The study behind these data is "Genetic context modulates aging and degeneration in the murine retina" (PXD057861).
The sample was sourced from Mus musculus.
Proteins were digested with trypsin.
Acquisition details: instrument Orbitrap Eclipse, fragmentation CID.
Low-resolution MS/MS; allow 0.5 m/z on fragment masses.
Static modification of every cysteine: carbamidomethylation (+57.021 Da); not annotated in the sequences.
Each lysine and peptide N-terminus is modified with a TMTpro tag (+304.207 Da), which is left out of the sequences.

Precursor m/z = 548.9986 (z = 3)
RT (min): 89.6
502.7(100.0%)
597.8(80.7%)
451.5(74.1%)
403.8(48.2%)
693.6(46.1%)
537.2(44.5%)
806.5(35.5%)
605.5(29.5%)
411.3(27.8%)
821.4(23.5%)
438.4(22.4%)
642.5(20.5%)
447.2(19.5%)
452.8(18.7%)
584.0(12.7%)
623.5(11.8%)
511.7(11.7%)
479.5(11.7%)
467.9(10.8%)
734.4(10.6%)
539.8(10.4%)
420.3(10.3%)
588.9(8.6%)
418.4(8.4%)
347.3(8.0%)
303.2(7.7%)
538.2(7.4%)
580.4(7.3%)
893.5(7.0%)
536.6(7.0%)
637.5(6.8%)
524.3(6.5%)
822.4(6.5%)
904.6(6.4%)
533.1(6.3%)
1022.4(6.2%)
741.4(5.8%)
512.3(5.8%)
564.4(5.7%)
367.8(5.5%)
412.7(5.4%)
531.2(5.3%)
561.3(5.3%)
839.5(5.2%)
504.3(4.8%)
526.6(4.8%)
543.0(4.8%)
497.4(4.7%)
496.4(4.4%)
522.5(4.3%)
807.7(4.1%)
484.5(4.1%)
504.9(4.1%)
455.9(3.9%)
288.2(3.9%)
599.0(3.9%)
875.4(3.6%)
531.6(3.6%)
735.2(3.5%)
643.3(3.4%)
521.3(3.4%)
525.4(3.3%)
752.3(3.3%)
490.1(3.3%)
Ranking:
* FQIISEATK [99%]
Mods: only the fixed ones
Theoretical neutral mass: 1643.9744 Da
Error: -0.2 ppm
Share of listed intensity explained: 62%
Cleavages seen: 6 of 8
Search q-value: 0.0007
Protein match: Neutral alpha-glucosidase C (Ganc, Q8BVW0)
Precursor neutral mass: 1643.974 Da
Order not shown by the fragments: F1-Q2, A7-T8
Fragment ions: 451.5 is y1, 623.5 is y3, 839.5 is y5, 420.3 is y5++, 580.4 is b2, 693.6 is b3, 347.3 is b3++, 806.5 is b4, 403.8 is b4++, 893.5 is b5, 447.2 is b5++, 511.7 is b6++, 605.5 is y3-H2O, 411.3 is y5-H2O++, 467.9 is y6-H2O++, 438.4 is b5-H2O++, 502.7 is b6-H2O++, 597.8 is b8++ or y8++, 807.7 is b4 iso1